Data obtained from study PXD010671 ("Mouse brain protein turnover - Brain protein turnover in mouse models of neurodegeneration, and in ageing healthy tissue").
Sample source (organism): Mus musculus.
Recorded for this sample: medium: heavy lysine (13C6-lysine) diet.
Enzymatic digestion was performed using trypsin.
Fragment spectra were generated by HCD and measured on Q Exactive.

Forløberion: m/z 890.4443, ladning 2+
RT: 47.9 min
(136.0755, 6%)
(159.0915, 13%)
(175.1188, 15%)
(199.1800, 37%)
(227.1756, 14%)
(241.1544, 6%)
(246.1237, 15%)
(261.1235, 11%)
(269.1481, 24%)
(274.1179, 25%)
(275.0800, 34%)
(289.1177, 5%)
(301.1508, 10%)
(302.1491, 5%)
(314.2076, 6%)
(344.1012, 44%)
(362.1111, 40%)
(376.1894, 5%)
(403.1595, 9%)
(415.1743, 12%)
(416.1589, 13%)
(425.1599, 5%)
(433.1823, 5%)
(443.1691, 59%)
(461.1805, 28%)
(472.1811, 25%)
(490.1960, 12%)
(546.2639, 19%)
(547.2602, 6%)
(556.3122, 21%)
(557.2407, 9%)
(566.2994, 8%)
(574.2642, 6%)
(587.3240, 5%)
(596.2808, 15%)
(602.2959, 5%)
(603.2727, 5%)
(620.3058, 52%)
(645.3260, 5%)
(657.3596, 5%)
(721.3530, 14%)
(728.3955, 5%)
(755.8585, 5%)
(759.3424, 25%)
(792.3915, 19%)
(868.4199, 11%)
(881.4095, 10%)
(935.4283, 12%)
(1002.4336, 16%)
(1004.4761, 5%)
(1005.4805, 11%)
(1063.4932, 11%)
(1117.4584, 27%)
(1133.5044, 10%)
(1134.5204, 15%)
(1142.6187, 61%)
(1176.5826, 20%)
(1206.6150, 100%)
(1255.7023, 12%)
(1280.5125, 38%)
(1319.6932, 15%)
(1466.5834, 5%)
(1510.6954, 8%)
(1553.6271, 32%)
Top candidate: C[+57.0215]NSVLPGFIATPM[+15.9949]TQK [90%]
Modified residues: carbamidomethylation on C1 and oxidation on M13 | Chemical formula: C77H126N20O24S2 | Precursor error: +2.5 ppm | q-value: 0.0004 | Protein: (3R)-3-hydroxyacyl-CoA dehydrogenase (Hsd17b8, P50171) | Residues: 192-207 | Species: Mus musculus | Precursor neutral mass: 1778.874 Da | Residues the ladder does not order: C1-N2, P6-I9, P12-K16
Fragment matches: b2 at 275.0800, internal NSV at 301.1508, internal PGF at 302.1491, b3-H2O at 344.1012, b3 at 362.1111, a4 at 433.1823, b4-H2O at 443.1691, b4 at 461.1805, b5-NH3 at 557.2407, b5 at 574.2642, y5-H2O at 602.2959, y5 at 620.3058, y6-CH4SO at 657.3596, y6 at 721.3530, y7-CH4SO at 728.3955, y7 at 792.3915, y11-CH4SO at 1142.6187, y11 at 1206.6150, y12-CH4SO at 1255.7023, y12 at 1319.6932
Looks chimeric with: LISWYDNEYGYSNR (2+, m/z 890.40): y1 at 175.1188, b2 at 227.1756, b3 at 314.2076, y5 at 596.2808, y6 at 759.3424, y9 at 1117.4584, y10 at 1280.5125, y12 at 1553.6271